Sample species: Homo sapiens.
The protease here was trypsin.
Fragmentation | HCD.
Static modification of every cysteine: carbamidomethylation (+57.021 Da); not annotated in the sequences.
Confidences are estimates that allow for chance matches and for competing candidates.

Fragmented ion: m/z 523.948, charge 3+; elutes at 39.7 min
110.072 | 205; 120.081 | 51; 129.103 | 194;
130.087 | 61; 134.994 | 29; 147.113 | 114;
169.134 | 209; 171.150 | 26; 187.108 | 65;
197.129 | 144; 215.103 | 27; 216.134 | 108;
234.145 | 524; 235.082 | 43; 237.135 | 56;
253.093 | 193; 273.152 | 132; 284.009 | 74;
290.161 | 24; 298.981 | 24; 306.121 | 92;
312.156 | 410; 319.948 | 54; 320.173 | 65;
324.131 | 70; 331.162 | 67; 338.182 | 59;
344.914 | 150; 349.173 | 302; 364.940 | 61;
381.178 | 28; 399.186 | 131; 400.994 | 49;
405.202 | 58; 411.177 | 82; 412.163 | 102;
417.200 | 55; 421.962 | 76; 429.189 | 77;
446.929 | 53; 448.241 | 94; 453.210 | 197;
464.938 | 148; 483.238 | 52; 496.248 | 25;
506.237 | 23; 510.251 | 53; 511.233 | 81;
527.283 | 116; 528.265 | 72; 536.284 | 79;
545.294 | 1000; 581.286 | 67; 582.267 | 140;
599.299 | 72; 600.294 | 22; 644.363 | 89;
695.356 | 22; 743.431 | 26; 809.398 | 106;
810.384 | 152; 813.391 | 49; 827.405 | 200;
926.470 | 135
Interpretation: QYHVAIDVVPVDSK
ID confidence: very high, 99%
Other contenders: n/a
Chemical formula: C71H112N18O22
Calculated mass: 1568.8199 Da
Matched intensity: 74%
Species: Homo sapiens
Neutral mass: 1568.822 Da
Order taken from the database: Q1-H3, V4-A5, I6-D7
Marked peaks:
147.113,y1
234.145,y2
349.173,y3
448.241,y4
545.294,y5
273.152,y5++
644.363,y6
743.431,y7
429.189,b3
599.299,b5
827.405,b7
926.470,b8
129.103,y1-H2O
130.087,y1-NH3
216.134,y2-H2O
331.162,y3-H2O
527.283,y5-H2O
411.177,b3-H2O
412.163,b3-NH3
510.251,b4-H2O
511.233,b4-NH3
581.286,b5-H2O
582.267,b5-NH3
695.356,b6-NH3
809.398,b7-H2O
810.384,b7-NH3
405.202,b7-H2O++
169.134,int VP-CO
187.108,int DV-CO
197.129,int VP
215.103,int DV
237.135,int HV
312.156,int PVD
399.186,int PVDS
110.072,imm H